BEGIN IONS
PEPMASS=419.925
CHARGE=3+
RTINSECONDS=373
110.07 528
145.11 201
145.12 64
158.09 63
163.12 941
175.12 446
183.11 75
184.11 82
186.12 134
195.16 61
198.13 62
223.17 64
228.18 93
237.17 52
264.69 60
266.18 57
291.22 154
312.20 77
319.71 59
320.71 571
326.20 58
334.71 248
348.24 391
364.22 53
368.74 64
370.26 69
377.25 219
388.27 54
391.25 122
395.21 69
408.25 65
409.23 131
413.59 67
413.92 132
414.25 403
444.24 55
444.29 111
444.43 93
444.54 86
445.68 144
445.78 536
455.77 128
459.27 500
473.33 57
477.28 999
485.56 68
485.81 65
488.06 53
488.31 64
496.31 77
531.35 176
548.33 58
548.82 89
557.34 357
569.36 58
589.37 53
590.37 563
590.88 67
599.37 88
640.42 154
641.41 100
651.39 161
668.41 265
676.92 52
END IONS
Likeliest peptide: (itraq4)-K(itraq4)NHLEGK(itraq4)
Estimated probability: 0.95
Modified residues: an iTRAQ 4-plex tag on the N-terminus, an iTRAQ 4-plex tag on K1 and an iTRAQ 4-plex tag on K7
Molecular formula: C47[13C]9H96N15[15N]3O14
Monoisotopic mass: 1256.7566 Da
Intensity explained: 48%
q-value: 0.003
Taxon: Homo sapiens
Residues whose order the peaks leave open: K1-N2
Peak annotations: 110.07 (imm H) | 145.11 (whole tag) | 266.18 (b2++) | 291.22 (y1) | 326.20 (b3-NH3++) | 334.71 (b3++) | 348.24 (y2) | 364.22 (y5++) | 391.25 (b4++) | 413.92 (precursor-H2O+++) | 414.25 (precursor-NH3+++) | 455.77 (b5++) | 459.27 (y3-H2O) | 477.28 (y3) | 531.35 (b2) | 590.37 (y4) | 640.42 (a3) | 641.41 (a3 isotope) | 651.39 (b3-NH3) | 668.41 (b3)

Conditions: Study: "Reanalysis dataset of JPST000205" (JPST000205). Sample species: Homo sapiens. The sample: strain: HCT116; material: cells; health: colorectal cancer; itraq mix: metastatic clone (116, 117) vs non-metastatic parent clone (114, 115). Proteins were digested with trypsin. Recorded on LTQ Orbitrap Velos.